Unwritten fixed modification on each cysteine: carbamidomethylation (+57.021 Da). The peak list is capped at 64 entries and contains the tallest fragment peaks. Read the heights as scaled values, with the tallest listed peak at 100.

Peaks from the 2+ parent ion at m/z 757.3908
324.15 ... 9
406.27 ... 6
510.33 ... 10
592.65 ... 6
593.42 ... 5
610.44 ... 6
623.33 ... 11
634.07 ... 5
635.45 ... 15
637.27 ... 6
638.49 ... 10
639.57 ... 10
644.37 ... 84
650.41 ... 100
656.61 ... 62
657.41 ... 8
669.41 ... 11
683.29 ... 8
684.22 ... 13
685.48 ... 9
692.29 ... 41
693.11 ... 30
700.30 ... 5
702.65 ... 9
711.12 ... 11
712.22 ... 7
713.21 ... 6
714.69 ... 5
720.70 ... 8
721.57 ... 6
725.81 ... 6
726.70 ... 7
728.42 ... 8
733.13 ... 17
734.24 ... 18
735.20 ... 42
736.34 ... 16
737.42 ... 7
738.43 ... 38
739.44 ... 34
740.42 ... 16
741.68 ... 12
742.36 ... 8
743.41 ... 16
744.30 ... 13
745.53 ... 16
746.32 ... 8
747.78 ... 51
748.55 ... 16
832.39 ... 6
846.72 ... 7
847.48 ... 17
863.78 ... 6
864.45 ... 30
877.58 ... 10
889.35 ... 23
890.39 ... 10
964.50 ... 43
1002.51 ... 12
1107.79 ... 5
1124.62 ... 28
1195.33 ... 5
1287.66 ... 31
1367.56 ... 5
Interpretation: LIYCSNLPFSTAK (prob. 0.99)
Monoisotopic mass: 1512.7647 Da | Mass error: +1.6 ppm | Bonds covered: 6 of 12 | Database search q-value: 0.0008 | Protein match: Serine/arginine (SR)-type shuttling mRNA binding protein HRB1 (HRB1, P38922) | Protein positions: 377-389 | Measured neutral mass: 1512.767 Da
Ion assignments:
406.27  y4
650.41  y6
877.58  y8
964.50  y9
1124.62  y10
1287.66  y11
644.37  y11++
637.27  b5
864.45  b7
745.53  y7-H2O
635.45  y11-H2O++
847.48  b7-NH3

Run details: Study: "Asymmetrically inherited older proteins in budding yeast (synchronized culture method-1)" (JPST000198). The sample originates from Saccharomyces cerevisiae. Experimental condition: material: daughter cells; treatment: alpha-factor synchronization; time: one cell cycle after G1 release; fraction: fraction 22. Digestion: trypsin. Spectrometer: LTQ Orbitrap. Fragment tolerance: 0.5 m/z.